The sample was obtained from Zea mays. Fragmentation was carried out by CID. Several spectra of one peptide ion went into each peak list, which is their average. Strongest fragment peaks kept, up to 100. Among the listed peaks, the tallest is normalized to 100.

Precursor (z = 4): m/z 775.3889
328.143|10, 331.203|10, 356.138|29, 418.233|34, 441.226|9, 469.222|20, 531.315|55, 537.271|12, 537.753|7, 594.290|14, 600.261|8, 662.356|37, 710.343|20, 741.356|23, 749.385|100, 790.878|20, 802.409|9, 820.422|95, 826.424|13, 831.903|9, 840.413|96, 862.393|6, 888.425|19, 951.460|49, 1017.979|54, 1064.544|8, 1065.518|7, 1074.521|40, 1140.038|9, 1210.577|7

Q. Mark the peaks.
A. y3 331.203; internal PEE 356.138; y4 418.233; internal PEEL 469.222; y5 531.315; b6 537.271; b10++ 537.753; b7 594.290; internal PEELM 600.261; y6 662.356; y13++ 710.343; b8 741.356; y7 749.385; b15++ 790.878; y8-H2O 802.409; y8 820.422; b16-NH3++ 831.903; b16++ 840.413; b9 888.425; y9 951.460; b19++ 1017.979; y10 1064.544; b20-H2O++ 1065.518; b21++ 1140.038

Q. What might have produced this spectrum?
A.
1) HAAGTVGFFWVVNHGVPEELMASMLSGVR (confident)

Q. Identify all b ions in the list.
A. b6, b7, b8, b9, b10, b15, b16, b19 and b21.

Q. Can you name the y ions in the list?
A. y3, y4, y5, y6, y7, y8, y9, y10 and y13.